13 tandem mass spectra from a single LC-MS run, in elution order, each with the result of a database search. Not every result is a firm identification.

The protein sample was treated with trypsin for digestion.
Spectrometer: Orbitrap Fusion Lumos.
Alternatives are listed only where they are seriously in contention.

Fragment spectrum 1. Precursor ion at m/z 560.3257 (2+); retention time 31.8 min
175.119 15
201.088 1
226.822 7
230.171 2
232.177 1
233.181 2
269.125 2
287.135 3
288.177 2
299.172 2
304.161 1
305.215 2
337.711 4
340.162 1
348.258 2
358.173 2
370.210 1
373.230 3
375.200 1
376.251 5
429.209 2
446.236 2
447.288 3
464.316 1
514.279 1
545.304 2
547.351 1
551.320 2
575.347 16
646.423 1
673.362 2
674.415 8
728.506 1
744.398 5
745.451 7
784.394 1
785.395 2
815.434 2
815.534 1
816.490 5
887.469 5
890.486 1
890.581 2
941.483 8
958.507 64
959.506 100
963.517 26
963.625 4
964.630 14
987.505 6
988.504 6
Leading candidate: [+304.2071]-AAQVAAER
Confidence in the match: firm
Explained intensity: 25%; Termini: one end was not made by the enzyme
Assignments:
175.12 y1
304.16 y2
375.20 y3
446.24 y4
545.30 y5
673.36 y6
744.40 y7
376.25 b1
447.29 b2
575.35 b3
674.42 b4
745.45 b5
816.49 b6
287.14 y2-NH3
358.17 y3-NH3
429.21 y4-NH3
348.26 a1
547.35 a3
646.42 a4
551.32 parent-H2O++
299.17 internal AQV
370.21 internal AQVA
305.22 tag ion

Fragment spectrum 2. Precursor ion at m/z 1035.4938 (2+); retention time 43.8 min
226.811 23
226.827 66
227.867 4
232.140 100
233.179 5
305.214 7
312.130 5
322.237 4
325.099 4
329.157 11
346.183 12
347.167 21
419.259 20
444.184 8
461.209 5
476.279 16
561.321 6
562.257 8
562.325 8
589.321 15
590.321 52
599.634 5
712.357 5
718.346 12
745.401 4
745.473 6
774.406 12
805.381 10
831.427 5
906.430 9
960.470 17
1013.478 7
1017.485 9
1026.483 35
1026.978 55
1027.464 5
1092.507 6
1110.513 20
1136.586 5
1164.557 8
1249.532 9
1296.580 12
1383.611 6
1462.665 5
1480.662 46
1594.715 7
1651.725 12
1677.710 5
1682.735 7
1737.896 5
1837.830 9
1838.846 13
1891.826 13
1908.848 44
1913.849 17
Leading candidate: [+304.2071]-NGNPSGEGFTSGVTNN[+0.9840]GR
Confidence in the match: firm
Explained intensity: 66%
Assignments:
232.14 y2
347.17 y3
461.21 y4
562.26 y5
718.35 y7
805.38 y8
906.43 y9
1110.51 y11
1296.58 y13
1383.61 y14
1480.66 y15
1594.72 y16
1651.73 y17
419.26 b1
476.28 b2
590.32 b3
774.41 b5
831.43 b6
960.47 b7
1017.49 b8
1164.56 b9
1838.85 b16
329.16 y3-H2O
444.18 y4-NH3
1092.51 y11-H2O
1462.67 y15-H2O
562.33 a3
1026.48 parent-H2O++
1026.98 parent-NH3++
305.21 tag ion

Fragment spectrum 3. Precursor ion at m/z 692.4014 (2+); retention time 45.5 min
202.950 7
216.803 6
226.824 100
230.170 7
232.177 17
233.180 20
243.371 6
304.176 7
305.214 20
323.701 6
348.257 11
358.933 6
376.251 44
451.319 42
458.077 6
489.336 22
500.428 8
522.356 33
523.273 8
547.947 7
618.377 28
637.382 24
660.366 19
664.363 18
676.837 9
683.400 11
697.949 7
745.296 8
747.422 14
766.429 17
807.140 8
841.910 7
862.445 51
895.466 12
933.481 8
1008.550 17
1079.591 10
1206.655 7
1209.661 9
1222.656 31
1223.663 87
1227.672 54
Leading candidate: [+304.2071]-AIEQ[+0.9840]DAK[+304.2071]
Confidence in the match: firm
Explained intensity: 42%
Assignments:
451.32 y1
522.36 y2
637.38 y3
766.43 y4
895.47 y5
1008.55 y6
376.25 b1
489.34 b2
618.38 b3
747.42 b4
862.45 b5
933.48 b6
348.26 a1
683.40 parent-H2O++
305.21 tag ion

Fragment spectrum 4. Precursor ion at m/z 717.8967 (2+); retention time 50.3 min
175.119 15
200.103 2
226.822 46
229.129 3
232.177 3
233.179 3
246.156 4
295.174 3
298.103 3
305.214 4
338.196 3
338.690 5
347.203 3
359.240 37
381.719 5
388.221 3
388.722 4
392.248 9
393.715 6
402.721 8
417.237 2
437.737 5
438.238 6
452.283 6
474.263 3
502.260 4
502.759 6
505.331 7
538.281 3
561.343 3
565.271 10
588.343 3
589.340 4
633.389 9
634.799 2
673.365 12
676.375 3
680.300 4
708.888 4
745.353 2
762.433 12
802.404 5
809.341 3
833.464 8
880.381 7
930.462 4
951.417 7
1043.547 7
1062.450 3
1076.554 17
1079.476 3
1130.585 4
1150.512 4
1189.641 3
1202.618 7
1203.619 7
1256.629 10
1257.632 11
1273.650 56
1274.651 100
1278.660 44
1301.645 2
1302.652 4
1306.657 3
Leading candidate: [+304.2071]-SLQEAQDIAR
Confidence in the match: firm
Explained intensity: 27%; Termini: one end was not made by the enzyme
Assignments:
175.12 y1
246.16 y2
359.24 y3
474.26 y4
673.37 y6
802.40 y7
930.46 y8
1043.55 y9
392.25 b1
505.33 b2
633.39 b3
762.43 b4
833.46 b5
1076.55 b7
1189.64 b8
229.13 y2-NH3
708.89 parent-H2O++
305.21 tag ion

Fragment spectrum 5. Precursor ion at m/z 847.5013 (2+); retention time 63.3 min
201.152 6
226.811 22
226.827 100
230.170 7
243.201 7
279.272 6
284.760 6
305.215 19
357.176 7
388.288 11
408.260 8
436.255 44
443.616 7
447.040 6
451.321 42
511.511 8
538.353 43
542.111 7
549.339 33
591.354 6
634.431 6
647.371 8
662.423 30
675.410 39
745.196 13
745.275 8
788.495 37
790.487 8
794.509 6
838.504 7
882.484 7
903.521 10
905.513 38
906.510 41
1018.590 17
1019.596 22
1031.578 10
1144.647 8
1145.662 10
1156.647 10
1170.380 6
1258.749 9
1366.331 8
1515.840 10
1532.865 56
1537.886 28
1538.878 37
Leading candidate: [+304.2071]-MLIQDIHSK[+304.2071] isolated at M+1
Confidence in the match: firm
Explained intensity: 51%; Taxon: Bdellovibrio bacteriovorus
Assignments:
451.32 y1
538.35 y2
675.41 y3
788.50 y4
903.52 y5
1031.58 y6
436.26 b1
549.34 b2
662.42 b3
790.49 b4
905.51 b5
1018.59 b6
408.26 a1
634.43 a3
357.18 internal IQD
305.22 tag ion
906.51 b5 iso1
1019.60 b6 iso1

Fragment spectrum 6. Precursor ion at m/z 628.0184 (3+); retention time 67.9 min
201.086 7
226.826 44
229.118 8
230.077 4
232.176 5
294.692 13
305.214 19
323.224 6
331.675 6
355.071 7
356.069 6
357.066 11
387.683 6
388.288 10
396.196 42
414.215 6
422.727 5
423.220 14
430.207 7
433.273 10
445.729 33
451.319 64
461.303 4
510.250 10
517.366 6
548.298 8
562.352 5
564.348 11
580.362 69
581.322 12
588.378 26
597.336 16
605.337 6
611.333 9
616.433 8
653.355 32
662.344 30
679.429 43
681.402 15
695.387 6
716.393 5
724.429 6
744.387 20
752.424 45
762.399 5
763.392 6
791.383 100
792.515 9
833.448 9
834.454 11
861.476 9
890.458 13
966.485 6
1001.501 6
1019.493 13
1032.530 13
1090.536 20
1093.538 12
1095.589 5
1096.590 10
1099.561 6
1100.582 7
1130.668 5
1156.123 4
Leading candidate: [+304.2071]-GAN[+0.9840]NEVEALVEK[+304.2071]
Confidence in the match: good
Explained intensity: 42%; Taxon: Bdellovibrio bacteriovorus
Assignments:
451.32 y1
580.36 y2
679.43 y3
792.52 y4
433.27 b2
548.30 b3
662.34 b4
791.38 b5
890.46 b6
1019.49 b7
1090.54 b8
562.35 y2-H2O
716.39 y10-H2O++
763.39 a5
305.21 tag ion

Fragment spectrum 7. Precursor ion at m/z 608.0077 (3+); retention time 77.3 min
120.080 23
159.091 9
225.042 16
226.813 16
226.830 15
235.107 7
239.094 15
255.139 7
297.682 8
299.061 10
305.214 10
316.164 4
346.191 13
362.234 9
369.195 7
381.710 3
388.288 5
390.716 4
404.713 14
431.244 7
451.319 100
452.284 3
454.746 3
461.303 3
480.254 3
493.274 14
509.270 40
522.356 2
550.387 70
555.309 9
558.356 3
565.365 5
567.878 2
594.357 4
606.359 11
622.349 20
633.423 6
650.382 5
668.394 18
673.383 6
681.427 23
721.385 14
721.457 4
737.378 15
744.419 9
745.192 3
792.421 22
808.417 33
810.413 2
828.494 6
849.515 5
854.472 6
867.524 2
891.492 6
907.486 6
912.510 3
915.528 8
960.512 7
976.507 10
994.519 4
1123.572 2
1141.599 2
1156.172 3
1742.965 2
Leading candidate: [+304.2071]-GM[+15.9949]IN[+0.9840]AVSFMVK[+304.2071]
Confidence in the match: firm
Explained intensity: 56%
Assignments:
451.32 y1
550.39 y2
681.43 y3
828.49 y4
915.53 y5
362.23 b1
509.27 b2
622.35 b3
737.38 b4
808.42 b5
907.49 b6
994.52 b7
558.36 b3-CH4SO
673.38 b4-CH4SO
744.42 b5-CH4SO
976.51 b7-H2O
1123.57 b8-H2O
594.36 a3
235.11 internal SF
120.08 imm F
305.21 tag ion

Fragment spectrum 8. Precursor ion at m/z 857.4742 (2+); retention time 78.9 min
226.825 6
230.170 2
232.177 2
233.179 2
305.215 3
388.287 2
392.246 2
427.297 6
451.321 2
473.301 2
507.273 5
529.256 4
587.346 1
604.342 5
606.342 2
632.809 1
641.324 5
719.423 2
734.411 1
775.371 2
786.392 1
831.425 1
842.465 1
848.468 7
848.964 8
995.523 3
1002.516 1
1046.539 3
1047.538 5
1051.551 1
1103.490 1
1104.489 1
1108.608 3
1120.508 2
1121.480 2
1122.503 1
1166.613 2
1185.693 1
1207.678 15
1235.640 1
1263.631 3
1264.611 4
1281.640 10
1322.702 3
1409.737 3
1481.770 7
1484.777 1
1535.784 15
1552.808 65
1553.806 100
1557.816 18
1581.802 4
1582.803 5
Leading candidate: none found

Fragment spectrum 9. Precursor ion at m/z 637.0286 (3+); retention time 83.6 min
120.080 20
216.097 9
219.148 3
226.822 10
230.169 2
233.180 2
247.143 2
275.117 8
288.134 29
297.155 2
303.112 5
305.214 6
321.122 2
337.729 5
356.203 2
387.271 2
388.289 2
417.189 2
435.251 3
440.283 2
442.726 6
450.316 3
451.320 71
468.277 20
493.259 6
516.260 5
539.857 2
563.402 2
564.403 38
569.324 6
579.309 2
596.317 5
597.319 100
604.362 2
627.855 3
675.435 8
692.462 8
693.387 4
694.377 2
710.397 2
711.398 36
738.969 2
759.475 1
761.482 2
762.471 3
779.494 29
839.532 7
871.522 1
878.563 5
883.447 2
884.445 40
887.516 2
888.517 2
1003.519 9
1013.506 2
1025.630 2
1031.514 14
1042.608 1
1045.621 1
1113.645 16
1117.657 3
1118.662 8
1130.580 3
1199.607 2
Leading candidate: [+304.2071]-YEPW[+3.9949]FVSQIK[+304.2071]
Confidence in the match: good
Explained intensity: 72%; Taxon: Bdellovibrio bacteriovorus
Assignments:
451.32 y1
564.40 y2
692.46 y3
779.49 y4
878.56 y5
1025.63 y6
468.28 b1
597.32 b2
694.38 b3
884.45 b4
1031.51 b5
1130.58 b6
675.44 y3-NH3
761.48 y4-H2O
762.47 y4-NH3
579.31 b2-H2O
1013.51 b5-H2O
1199.61 b7-H2O
440.28 a1
569.32 a2
1003.52 a5
216.10 internal SQ
219.15 internal FV-CO
247.14 internal FV
288.13 internal PW[+3.9949]
120.08 imm F
305.21 tag ion

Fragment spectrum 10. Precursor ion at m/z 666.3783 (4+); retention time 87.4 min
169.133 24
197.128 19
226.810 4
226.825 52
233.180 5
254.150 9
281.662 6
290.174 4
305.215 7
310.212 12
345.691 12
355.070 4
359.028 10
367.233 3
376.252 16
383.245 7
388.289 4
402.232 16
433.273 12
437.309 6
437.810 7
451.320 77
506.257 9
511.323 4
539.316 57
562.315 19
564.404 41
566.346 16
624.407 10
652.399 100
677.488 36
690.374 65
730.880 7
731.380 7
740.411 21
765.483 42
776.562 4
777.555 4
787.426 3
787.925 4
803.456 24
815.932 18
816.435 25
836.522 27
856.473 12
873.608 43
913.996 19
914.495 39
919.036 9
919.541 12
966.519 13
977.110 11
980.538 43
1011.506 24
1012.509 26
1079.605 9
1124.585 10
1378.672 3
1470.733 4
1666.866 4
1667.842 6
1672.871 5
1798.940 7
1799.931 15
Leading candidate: [+304.2071]-AYILAPVGLNVGDTVISSDK[+304.2071] with a sodium ion in place of a proton (+21.982 Da) (unlocalised)
Confidence in the match: fair
Runners-up: [+304.2071]-AYIIAPVGLNVGDTVLSSDK[+304.2071] and a sodium ion in place of a proton (+21.982 Da), position not fixed by the fragments [speculative]
I/L variants: identical fragment masses.
Assignments (first sequence):
451.32 y1
566.35 y2
740.41 y4
730.88 y11++
787.43 y12++
815.93 y13++
914.00 y15++
376.25 b1
539.32 b2
652.40 b3
765.48 b4
836.52 b5
511.32 a2
624.41 a3
254.15 internal PVG
367.23 internal PVGL
305.22 tag ion
731.38 y11++ iso1
787.93 y12++ iso1
816.44 y13++ iso1
914.50 y15++ iso1

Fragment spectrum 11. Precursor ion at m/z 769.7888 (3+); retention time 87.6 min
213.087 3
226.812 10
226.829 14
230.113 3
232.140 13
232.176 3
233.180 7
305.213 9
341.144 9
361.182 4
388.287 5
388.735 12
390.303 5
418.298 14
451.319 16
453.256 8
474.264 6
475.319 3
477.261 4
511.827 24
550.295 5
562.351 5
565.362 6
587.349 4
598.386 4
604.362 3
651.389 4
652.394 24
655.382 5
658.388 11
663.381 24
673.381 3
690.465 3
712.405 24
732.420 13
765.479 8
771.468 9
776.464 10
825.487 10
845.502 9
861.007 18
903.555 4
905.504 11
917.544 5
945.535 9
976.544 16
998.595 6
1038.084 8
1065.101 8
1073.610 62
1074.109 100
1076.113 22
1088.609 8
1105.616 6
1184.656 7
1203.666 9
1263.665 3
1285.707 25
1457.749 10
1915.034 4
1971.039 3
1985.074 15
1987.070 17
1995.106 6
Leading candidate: [+304.2071]-LK[+304.2071]GN[+0.9840]TGENLLALLEGR
Confidence in the match: firm
Explained intensity: 30%
Assignments:
232.14 y2
361.18 y3
474.26 y4
587.35 y5
658.39 y6
771.47 y7
998.60 y9
1184.66 y11
1285.71 y12
1457.75 y14
945.54 y15++
418.30 b1
511.83 b4++
562.35 b5++
655.38 b7++
712.41 b8++
825.49 b10++
861.01 b11++
917.54 b12++
390.30 a1
305.21 tag ion

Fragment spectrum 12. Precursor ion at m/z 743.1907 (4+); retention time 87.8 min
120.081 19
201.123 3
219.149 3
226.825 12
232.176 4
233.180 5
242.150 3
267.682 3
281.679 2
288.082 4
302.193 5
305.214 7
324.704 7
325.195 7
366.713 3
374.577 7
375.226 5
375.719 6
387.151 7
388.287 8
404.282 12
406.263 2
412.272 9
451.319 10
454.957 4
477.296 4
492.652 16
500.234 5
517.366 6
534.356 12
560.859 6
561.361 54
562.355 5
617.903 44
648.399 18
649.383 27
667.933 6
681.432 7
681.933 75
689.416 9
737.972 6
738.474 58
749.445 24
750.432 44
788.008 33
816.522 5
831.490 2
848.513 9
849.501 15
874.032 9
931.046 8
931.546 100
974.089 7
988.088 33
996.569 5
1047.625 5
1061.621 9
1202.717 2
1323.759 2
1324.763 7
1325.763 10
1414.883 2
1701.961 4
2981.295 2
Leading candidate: [+304.2071]-VLGDK[+304.2071]IQLVGDDLFVTNT[-18.0106]K[+304.2071]
Confidence in the match: good
Explained intensity: 68%
Assignments:
451.32 y1
534.36 y2
267.68 y2++
648.40 y3
324.70 y3++
749.45 y4
375.23 y4++
848.51 y5
404.28 b1
517.37 b2
689.42 b4
561.36 b5++
617.90 b6++
681.93 b7++
738.47 b8++
788.01 b9++
816.52 b10++
874.03 b11++
931.55 b12++
988.09 b13++
1061.62 b14++
366.71 y4-NH3++
831.49 y5-NH3
201.12 internal VT
242.15 internal IQ
288.08 internal GDD
387.15 internal VGDD
120.08 imm F
305.21 tag ion

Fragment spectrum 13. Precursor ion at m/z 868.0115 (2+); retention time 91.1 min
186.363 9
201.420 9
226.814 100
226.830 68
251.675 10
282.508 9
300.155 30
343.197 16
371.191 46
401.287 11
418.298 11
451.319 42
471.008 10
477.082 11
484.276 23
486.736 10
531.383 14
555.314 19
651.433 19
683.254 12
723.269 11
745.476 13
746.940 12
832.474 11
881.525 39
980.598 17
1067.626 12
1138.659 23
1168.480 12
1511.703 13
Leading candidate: ALDAIIASVTESLK[+304.2071]
Confidence in the match: firm
Explained intensity: 42%
Assignments:
451.32 y1
651.43 y3
881.53 y5
980.60 y6
1067.63 y7
1138.66 y8
300.16 b3
371.19 b4
484.28 b5
343.20 a4